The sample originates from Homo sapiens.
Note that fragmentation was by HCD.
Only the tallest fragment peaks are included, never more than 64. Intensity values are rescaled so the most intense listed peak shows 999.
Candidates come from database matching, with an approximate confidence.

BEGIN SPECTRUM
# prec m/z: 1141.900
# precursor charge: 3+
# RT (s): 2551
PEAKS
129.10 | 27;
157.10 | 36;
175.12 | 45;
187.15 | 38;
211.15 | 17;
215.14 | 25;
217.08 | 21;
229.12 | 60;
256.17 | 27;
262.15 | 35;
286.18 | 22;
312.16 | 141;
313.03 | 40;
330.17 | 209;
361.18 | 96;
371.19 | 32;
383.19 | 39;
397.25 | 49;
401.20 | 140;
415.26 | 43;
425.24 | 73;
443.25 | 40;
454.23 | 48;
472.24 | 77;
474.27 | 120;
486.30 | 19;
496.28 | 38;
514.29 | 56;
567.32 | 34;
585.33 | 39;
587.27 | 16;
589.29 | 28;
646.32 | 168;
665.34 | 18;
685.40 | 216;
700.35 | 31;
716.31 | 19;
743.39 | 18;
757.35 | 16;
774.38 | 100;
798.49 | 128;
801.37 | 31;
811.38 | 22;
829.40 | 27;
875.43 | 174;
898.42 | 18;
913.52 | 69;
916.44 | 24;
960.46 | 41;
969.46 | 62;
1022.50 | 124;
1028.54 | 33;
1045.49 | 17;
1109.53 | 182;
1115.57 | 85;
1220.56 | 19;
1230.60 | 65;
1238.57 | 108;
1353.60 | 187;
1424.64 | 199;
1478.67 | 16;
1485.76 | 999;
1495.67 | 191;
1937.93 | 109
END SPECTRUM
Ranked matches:
1. (+42.01)-TGRNIRENLYVKIDTIAADESFTQGDLGER - 90%
Molecular formula: C146H235N43O52; Calculated monoisotopic mass: 3422.7066 Da; Share of listed intensity explained: 49%; Backbone bonds with an ion: 14 of 29; Protein: Ephrin type-A receptor 7 (EPHA7, Q15375); Position in protein: 134-163; Measured neutral mass: 3422.678 Da; Order taken from the database: T1-K12, I13-I16, G28-E29
Ion assignments:
mz,ion
175.12,y1
256.17,int IAA
286.18,int TIA
312.16,int IDT-H2O
330.17,int IDT
361.18,y3
371.19,int IAAD
401.20,int DTIA
443.25,int IDTI
474.27,y4
589.29,y5
646.32,y6
757.35,y7-NH3
774.38,y7
875.43,y8
960.46,y18-H2O²⁺
969.46,y18²⁺
1022.50,y9
1109.53,y10
1220.56,y11-H2O
1238.57,y11
1353.60,y12
1424.64,y13
1495.67,y14
1937.93,y18